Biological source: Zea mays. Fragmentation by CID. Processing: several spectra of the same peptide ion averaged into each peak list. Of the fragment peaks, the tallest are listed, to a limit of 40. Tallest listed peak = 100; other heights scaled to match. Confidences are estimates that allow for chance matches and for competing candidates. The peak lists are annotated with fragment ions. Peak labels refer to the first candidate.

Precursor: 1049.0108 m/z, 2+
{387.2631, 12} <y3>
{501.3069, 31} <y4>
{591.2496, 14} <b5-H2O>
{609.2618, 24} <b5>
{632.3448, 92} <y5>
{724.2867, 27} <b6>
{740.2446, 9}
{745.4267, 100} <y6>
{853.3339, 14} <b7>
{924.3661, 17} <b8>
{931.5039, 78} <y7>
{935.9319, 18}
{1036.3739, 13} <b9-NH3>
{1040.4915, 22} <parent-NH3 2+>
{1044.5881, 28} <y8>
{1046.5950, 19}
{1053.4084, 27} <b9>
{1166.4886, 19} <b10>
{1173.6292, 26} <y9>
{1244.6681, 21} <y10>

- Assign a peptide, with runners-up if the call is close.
  LNMSYDEAELWIMNLVR, 99%

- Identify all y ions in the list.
  y3, y4, y5, y6, y7, y8, y9 and y10.